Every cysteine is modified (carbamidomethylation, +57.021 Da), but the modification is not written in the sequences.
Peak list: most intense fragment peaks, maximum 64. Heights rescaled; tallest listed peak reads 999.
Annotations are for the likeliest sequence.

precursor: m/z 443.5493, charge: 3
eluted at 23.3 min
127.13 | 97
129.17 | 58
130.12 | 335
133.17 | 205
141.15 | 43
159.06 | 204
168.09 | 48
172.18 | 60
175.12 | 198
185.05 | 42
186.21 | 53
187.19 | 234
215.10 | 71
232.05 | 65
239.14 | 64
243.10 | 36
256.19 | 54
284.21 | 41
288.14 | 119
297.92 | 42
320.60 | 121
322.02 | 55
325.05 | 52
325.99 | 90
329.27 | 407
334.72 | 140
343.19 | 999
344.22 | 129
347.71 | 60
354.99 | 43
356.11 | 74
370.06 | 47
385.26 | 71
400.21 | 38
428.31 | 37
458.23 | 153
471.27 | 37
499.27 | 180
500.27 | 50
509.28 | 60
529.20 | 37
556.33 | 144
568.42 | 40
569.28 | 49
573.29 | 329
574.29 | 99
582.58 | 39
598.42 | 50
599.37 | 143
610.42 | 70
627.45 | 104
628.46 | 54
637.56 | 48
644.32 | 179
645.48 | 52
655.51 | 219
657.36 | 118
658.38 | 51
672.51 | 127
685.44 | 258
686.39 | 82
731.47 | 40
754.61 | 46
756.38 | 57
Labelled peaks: 175.12 [y(1) +R] | 343.19 [y(3) +PA] | 458.23 [y(4) +D] | 573.29 [y(5) +D] | 644.32 [y(6) +A] | 256.19 [b(2) +VR] | 385.26 [b(3) +E] | 499.27 [b(4) +N] | 685.44 [b(5) +W] | 756.38 [b(6) +A] | 239.14 [b(2)-NH3] | 159.06 [immonium W] | 500.27 [b(4) isotope] | 574.29 [y(5) isotope] | 645.48 [y(6) isotope] | 686.39 [b(5) isotope]
Call: VRENWADDPAR, probability 0.99
Modified residues: none
Share of listed intensity explained: 41%
Cleavages seen: 8 of 10
Measured neutral mass: 1327.626 Da

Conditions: Organism(s): Methylorubrum extorquens PA1. Sample conditions: strain: PA1; material: bacterial cells. Enzymatic digestion was performed using trypsin. Run on Orbitrap Fusion, fragmented with HCD. Fragment tolerance: 0.5 m/z.